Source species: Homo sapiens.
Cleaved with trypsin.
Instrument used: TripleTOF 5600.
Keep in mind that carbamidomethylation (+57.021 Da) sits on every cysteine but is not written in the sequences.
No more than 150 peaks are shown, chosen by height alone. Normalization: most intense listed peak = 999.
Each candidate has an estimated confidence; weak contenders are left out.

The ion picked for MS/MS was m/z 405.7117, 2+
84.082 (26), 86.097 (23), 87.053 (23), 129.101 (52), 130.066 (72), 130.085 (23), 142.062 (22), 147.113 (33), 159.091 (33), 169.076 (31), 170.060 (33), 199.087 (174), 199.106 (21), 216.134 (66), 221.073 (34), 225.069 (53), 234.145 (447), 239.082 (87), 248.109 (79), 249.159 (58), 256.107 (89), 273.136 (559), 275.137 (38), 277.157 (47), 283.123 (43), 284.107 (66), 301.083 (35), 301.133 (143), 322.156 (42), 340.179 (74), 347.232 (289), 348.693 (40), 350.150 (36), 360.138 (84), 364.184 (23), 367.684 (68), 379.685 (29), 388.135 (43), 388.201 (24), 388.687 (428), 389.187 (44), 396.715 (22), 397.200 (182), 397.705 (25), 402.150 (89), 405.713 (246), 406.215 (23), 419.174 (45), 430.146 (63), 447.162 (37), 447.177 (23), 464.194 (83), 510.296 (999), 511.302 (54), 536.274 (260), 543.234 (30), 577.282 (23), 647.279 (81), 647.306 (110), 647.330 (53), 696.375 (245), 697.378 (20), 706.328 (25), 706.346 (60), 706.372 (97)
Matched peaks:
* 84.082 = immonium K-NH3
* 86.097 = immonium L/I
* 129.101 = y1-H2O
* 130.085 = y1-NH3
* 147.113 = y1
* 216.134 = y2-H2O
* 234.145 = y2
* 340.179 = y6-NH3 2+
* 347.232 = y3
* 348.693 = y6 2+
* 396.715 = p-H2O 2+
* 397.200 = p-NH3 2+
* 397.705 = p-NH3 2+ M+1
* 405.713 = p 2+
* 406.215 = p 2+ M+1
* 447.177 = b4-NH3
* 464.194 = b4
* 577.282 = b5
* 647.279 = b6-NH3
* 696.375 = y6
* 697.378 = y6 M+1
Top candidate: NMFAISK - 0.90
Chemical formula: C36H59N9O10S; Calculated mass: 809.4106 Da; Precursor error: -2.1 ppm; Explained intensity: 31%; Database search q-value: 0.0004; Source protein: Ewing's tumor-associated antigen 1 (ETAA1, Q9NY74); Location: 678-684; Taxon: Homo sapiens